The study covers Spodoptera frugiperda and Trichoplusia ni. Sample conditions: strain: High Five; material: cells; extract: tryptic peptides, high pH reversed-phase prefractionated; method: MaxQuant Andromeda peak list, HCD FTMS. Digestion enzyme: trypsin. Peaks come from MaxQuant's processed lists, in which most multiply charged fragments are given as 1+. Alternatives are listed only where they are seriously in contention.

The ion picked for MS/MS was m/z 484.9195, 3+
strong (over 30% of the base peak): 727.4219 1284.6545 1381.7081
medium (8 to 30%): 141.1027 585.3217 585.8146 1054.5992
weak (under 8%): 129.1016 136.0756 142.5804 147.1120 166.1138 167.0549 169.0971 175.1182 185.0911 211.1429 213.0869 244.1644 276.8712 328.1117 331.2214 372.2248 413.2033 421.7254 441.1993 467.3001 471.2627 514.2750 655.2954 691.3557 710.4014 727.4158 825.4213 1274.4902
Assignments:
y6 727.4219
y11 1284.6545
y12 1381.7081
y9 1054.5992
y10²⁺ 585.3217
a2 141.1027
PDDLVD internal 655.2954
y8²⁺ 471.2627
PD internal 213.0869
PDD internal 328.1117
y2 331.2214
y12²⁺ 691.3557
y7-NH3 825.4213
b2 169.0971
y7²⁺ 421.7254
y6-NH3 710.4014
y1 175.1182
PDDL internal 441.1993
PD-CO internal 185.0911
y4-NH3 514.2750
y2²⁺ 166.1138
Possible identities:
1. APDDLVDPVAERR (prob. 99%)
PTMs: none
Monoisotopic mass: 1451.7369 Da
Precursor error: -0.1 ppm
Explained intensity: 88%
Protein: Moesin/ezrin/radixin homolog 1 (LOC113501302, A0A7E5WBV4)
Position in protein: 514-526
Protein's organism: Trichoplusia ni
Precursor neutral mass: 1451.737 Da
Residues whose order the peaks leave open: P8-E11